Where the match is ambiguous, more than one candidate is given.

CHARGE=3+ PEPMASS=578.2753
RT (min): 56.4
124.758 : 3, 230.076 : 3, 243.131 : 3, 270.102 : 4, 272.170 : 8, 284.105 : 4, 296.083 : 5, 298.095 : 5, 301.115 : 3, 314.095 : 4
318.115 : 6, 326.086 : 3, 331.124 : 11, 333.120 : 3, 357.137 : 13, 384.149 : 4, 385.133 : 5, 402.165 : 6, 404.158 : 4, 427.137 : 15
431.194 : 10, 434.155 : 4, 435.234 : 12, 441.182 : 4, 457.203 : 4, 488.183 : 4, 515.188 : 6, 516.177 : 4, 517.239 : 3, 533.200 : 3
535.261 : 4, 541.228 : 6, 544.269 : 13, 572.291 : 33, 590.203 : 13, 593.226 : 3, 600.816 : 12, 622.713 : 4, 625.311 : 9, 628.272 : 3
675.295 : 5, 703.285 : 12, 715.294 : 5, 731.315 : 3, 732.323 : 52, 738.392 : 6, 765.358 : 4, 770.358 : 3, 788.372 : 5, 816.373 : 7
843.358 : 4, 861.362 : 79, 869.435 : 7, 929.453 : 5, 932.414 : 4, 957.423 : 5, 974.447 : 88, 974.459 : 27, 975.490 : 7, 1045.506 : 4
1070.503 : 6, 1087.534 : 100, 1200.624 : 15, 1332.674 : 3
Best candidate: TNDAMIIIEC[Carbamidomethyl]HYPR [99%]
Mods: carbamidomethylation on C10 | Error: -1.8 ppm | Source protein: Zona pellucida sperm-binding protein 3 (LOC115197261, A0A673XVQ4) | Observed mass: 1731.804 Da
Fragment matches:
124.758 : 3 [unassigned], 230.076 : 3 [int(ND)], 243.131 : 3 [unassigned], 270.102 : 4 [int(C[Carbamidomethyl]H-CO)], 272.170 : 8 [y2], 284.105 : 4 [unassigned], 296.083 : 5 [unassigned], 298.095 : 5 [int(C[Carbamidomethyl]H)], 301.115 : 3 [int(NDA)], 314.095 : 4 [b3-NH3]
318.115 : 6 [unassigned], 326.086 : 3 [unassigned], 331.124 : 11 [b3], 333.120 : 3 [unassigned], 357.137 : 13 [unassigned], 384.149 : 4 [b4-H2O], 385.133 : 5 [b4-NH3], 402.165 : 6 [b4], 404.158 : 4 [unassigned], 427.137 : 15 [int(EC[Carbamidomethyl]H)]
431.194 : 10 [int(DAMI)], 434.155 : 4 [unassigned], 435.234 : 12 [y3], 441.182 : 4 [unassigned], 457.203 : 4 [unassigned], 488.183 : 4 [unassigned], 515.188 : 6 [b5-H2O], 516.177 : 4 [b5-NH3], 517.239 : 3 [unassigned], 533.200 : 3 [b5]
535.261 : 4 [y8-H2O^2], 541.228 : 6 [unassigned], 544.269 : 13 [y8^2], 572.291 : 33 [y4], 590.203 : 13 [int(EC[Carbamidomethyl]HY)], 593.226 : 3 [unassigned], 600.816 : 12 [y9^2], 622.713 : 4 [unassigned], 625.311 : 9 [unassigned], 628.272 : 3 [b6-H2O]
675.295 : 5 [unassigned], 703.285 : 12 [unassigned], 715.294 : 5 [y5-NH3], 731.315 : 3 [b12^2], 732.323 : 52 [y5], 738.392 : 6 [unassigned], 765.358 : 4 [unassigned], 770.358 : 3 [unassigned], 788.372 : 5 [unassigned], 816.373 : 7 [y13^2]
843.358 : 4 [y6-H2O], 861.362 : 79 [y6], 869.435 : 7 [unassigned], 929.453 : 5 [unassigned], 932.414 : 4 [unassigned], 957.423 : 5 [y7-NH3], 974.447 : 88 [y7], 974.459 : 27 [unassigned], 975.490 : 7 [unassigned], 1045.506 : 4 [unassigned]
1070.503 : 6 [y8-NH3], 1087.534 : 100 [y8], 1200.624 : 15 [y9], 1332.674 : 3 [unassigned]

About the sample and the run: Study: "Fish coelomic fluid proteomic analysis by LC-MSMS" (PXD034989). The sample was digested using trypsin. Instrument used: timsTOF Pro.